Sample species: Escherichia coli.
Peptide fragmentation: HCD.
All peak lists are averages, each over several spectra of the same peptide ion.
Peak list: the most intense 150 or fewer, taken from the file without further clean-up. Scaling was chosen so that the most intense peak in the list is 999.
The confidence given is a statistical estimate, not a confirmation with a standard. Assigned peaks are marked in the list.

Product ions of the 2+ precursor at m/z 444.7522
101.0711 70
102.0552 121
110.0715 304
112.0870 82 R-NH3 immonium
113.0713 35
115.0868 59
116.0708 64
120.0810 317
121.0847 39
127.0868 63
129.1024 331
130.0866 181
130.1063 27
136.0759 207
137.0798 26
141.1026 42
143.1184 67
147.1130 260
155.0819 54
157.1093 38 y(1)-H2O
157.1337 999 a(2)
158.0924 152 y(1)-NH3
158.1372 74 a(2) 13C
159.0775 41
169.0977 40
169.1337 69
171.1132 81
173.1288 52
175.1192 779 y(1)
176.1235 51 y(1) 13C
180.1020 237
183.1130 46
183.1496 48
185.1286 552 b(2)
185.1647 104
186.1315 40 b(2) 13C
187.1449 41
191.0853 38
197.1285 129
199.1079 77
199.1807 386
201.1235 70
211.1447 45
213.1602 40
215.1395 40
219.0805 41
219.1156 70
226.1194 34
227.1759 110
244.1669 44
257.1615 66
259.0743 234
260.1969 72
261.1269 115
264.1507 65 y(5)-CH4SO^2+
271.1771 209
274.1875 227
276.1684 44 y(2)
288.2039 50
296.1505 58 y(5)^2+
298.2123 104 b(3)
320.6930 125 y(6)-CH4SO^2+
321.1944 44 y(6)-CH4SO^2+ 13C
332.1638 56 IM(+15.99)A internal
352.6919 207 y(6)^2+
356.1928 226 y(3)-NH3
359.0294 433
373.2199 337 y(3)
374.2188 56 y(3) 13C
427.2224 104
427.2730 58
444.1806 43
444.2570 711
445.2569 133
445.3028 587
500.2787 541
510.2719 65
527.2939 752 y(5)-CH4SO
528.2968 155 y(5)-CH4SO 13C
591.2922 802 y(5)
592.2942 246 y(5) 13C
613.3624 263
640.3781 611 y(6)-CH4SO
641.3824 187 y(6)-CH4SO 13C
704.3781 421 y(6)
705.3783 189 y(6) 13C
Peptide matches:
1. ALIM(+15.99)APTR - 99%
Cleavages seen: 5 of 7
From protein: ATP-dependent RNA helicase RhlB (rhlB, P0A8J8)
Protein positions: 87-94
Taxon: Escherichia coli
Stretches of unproven order: A1-L2, M4-A5